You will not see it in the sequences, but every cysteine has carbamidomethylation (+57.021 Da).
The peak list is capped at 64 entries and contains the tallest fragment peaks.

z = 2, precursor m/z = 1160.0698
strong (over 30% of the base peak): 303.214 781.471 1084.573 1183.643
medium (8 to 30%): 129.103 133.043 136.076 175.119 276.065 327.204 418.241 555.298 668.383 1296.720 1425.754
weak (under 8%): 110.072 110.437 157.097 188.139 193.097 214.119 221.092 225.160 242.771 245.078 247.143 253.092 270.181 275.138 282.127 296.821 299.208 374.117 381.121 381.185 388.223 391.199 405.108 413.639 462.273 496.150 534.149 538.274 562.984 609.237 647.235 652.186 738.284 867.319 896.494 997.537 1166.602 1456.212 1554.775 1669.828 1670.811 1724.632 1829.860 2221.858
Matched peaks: 175.119 = y(1)+, 303.214 = y(2)+, 418.241 = y(3)+, 555.298 = y(4)+, 668.383 = y(5)+, 781.471 = y(6)+, 896.494 = y(7)+, 997.537 = y(8)+, 1084.573 = y(9)+, 1183.643 = y(10)+, 1296.720 = y(11)+, 1425.754 = y(12)+, 1669.828 = y(14)+, 1829.860 = y(15)+, 157.097 = b(2)+, 270.181 = b(3)+, 327.204 = b(4)+, 538.274 = y(4)-NH3+, 1166.602 = y(10)-NH3+, 129.103 = a(2)+, 299.208 = a(4)+, 193.097 = int GY-CO, 221.092 = int GY, 245.078 = int DE, 253.092 = int HD, 276.065 = int CD, 374.117 = int DEE, 381.121 = int GYC, 381.185 = int HDK, 405.108 = int CDE, 496.150 = int GYCD, 534.149 = int CDEE, 110.072 = immonium H, 133.043 = immonium C(cam), 136.076 = immonium Y
Peptide: GVLGYCDEEIVSTDIIHDKR
Confidence: very high
Competing matches: none
Molecular formula: C99H159N27O35S | Calculated mass: 2318.1213 Da | Intensity explained: 86% | Backbone bonds with an ion: 17 of 19 | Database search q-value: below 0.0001 | Stretches of unproven order: G1-V2, D7-E8

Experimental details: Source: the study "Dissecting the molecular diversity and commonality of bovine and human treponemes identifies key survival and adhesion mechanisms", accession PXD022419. Conditions of this sample: material: cell pellet. Digestion: trypsin. Instrument of acquisition: Q Exactive.